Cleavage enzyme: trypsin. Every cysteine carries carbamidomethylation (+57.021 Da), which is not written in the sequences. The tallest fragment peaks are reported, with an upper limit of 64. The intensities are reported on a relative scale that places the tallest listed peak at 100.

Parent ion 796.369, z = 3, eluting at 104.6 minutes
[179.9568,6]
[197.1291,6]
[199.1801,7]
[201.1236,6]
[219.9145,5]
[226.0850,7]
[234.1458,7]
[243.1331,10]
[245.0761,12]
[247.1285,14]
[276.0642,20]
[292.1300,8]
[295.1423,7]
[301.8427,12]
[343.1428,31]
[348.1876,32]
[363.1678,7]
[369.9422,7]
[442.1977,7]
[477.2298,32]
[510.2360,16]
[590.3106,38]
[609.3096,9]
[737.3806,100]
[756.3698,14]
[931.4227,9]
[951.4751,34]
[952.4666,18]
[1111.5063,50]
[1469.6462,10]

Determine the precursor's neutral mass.
Neutral mass: 2386.085 Da; formula: (m/z − 1.00728) × 3.

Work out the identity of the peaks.
234.15 (y2), 243.13 (EL internal), 245.08 (DE internal), 276.06 (CD internal), 292.13 (YQ internal), 295.14 (FF internal), 348.19 (y3), 363.17 (AYQ internal), 477.23 (y4), 510.24 (AYQF internal), 590.31 (y5), 737.38 (y6), 756.37 (b6), 951.48 (y8), 1111.51 (y9)

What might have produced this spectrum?
VAYQFFYDELCDVFIENSK (very strong, 99%)

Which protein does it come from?
Valine--tRNA ligase, mitochondrial (SMACR_05409, A0A8S8ZMW2), residues 835 to 853.

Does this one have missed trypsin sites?
Missed sites: 0.